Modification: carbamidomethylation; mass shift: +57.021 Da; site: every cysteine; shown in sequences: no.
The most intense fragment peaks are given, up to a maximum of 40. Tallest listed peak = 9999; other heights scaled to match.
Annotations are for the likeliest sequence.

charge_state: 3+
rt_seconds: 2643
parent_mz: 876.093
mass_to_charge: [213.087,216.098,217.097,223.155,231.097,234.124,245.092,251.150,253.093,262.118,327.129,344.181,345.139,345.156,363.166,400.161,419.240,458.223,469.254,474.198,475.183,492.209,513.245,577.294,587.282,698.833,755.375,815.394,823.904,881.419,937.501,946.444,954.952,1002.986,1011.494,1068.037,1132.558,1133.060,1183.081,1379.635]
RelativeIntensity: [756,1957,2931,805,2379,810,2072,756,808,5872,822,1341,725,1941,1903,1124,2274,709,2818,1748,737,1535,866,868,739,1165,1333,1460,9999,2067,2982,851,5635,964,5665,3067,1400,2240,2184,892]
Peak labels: 419.240 is y3; 937.501 is y7; 469.254 is y7++; 577.294 is y9++; 698.833 is y11++; 755.375 is y12++; 823.904 is y13++; 881.419 is y14++; 954.952 is y15++; 1011.494 is y16++; 1068.037 is y17++; 1132.558 is y18++; 1183.081 is y19++; 262.118 is b2; 363.166 is b3; 492.209 is b4; 1379.635 is y11-NH3; 815.394 is y13-NH3++; 946.444 is y15-NH3++; 1002.986 is y16-NH3++; 245.092 is b2-NH3; 345.156 is b3-H2O; 474.198 is b4-H2O; 475.183 is b4-NH3; 587.282 is b5-H2O; 234.124 is a2; 213.087 is int(TE-H2O); 216.098 is int(NT); 223.155 is int(HI-CO); 231.097 is int(TE); 251.150 is int(HI); 253.093 is int(DH); 327.129 is int(NTE-H2O); 344.181 is int(TEI); 345.139 is int(NTE); 400.161 is int(FDH); 458.223 is int(NTEI); 513.245 is int(IFDH); 1133.060 is y18++ isotope
Potential peptides:
#1 FNTEIIFDHINETDFSQRPFR (99%)
Mods: none
Monoisotopic mass: 2625.2612 Da
Explained intensity: 96%
Bonds covered: 12 of 20
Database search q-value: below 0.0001
Neutral mass: 2625.257 Da

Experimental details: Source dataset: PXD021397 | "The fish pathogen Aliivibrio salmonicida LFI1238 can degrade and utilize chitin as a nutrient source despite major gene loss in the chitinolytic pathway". Species sampled: Aliivibrio salmonicida LFI1238. Sample conditions: strain: LFI1238; medium: minimal medium with 1% beta-chitin as sole carbon source; time: mid-exponential phase. Peptides were generated by digestion with trypsin. MS instrument: Q Exactive | fragmentation: HCD.